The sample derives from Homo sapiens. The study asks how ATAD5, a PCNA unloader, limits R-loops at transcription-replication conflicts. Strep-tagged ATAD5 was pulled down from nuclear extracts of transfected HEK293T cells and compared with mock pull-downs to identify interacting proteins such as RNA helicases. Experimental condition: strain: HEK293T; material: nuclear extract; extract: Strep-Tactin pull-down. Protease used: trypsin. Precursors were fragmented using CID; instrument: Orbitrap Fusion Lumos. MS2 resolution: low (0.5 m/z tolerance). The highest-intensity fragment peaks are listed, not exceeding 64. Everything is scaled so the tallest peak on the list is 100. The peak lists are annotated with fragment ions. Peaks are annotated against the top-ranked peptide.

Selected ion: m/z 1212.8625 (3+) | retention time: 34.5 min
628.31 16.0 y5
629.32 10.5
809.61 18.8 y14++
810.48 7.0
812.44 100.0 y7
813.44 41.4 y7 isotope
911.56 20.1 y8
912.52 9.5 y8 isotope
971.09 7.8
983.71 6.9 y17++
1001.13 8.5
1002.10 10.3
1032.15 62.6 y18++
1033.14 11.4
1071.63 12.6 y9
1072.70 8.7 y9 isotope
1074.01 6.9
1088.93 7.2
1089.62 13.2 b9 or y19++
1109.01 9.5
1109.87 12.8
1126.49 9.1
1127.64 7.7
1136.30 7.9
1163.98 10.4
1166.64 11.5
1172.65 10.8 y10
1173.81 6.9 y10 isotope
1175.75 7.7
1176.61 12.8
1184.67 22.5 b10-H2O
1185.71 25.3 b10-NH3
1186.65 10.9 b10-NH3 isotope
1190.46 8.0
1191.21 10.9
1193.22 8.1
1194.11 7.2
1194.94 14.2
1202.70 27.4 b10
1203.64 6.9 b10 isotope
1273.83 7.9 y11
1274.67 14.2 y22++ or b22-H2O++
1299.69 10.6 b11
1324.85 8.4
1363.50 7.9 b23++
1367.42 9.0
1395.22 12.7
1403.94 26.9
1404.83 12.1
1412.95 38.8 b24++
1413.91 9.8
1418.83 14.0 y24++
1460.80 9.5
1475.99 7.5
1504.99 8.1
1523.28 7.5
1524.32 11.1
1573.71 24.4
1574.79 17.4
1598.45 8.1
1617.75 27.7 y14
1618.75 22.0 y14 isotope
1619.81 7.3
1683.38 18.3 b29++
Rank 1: SLLENEDC[Carbamidomethyl]KLPC[Carbamidomethyl]N[Deamidated]PC[Carbamidomethyl]STPSC[Carbamidomethyl]TTC[Carbamidomethyl]VPSPC[Carbamidomethyl]VPR
Conf.: likely, 75%
Next best: SLLENEDC[Carbamidomethyl]KLPC[Carbamidomethyl]NPC[Carbamidomethyl]STPSC[Carbamidomethyl]TTC[Carbamidomethyl]VPSPC[Carbamidomethyl]VPR with an M+1 precursor (unlikely, 10%)
Protein match: Keratin, type I cuticular Ha2 (KRT32, Q14532)
Protein positions: 398-428
Species: Homo sapiens
Precursor neutral mass: 3635.566 Da